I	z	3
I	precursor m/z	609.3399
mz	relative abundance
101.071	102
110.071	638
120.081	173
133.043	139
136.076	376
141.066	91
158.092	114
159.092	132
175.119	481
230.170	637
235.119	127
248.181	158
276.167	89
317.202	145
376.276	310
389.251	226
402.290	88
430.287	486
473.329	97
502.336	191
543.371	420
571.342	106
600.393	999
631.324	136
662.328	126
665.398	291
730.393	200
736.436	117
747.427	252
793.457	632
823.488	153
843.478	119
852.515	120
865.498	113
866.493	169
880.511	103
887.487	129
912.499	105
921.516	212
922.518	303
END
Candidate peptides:
* (+229.16)-SIIGM(+15.99)GTGAGAYILTR - 99%
PTMs: a TMT 6/10/11-plex tag on the N-terminus and oxidation on M5 | Theoretical neutral mass: 1824.9971 Da | Mass error: +0.4 ppm | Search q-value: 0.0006 | Protein: Protein NDRG1 (NDRG1, Q92597) | Residues: 133-148 | Species: Homo sapiens | Order not shown by the fragments: G6-T7, G8-A9
Ions assigned: 136.076 imm(Y), 158.092 y1-17, 175.119 y1, 230.170 intact tag, 276.167 y2, 317.202 b1, 389.251 y3, 402.290 a2, 430.287 b2, 502.336 y4, 543.371 b3, 600.393 b4, 665.398 y5, 736.436 y6, 747.427 b5, 793.457 y7, 887.487 b7-18, 921.516 y9

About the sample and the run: This sample is of Homo sapiens origin. The sample: material: esophageal biopsy; multiplexed: Barrett's esophagus, paired adjacent normal and non-Barrett's control biopsies. The sample was digested using trypsin. Measurements were performed with Q Exactive HF-X as the instrument. Processing: isotope clusters collapsed and converted to charge 1; other peaks left as measured.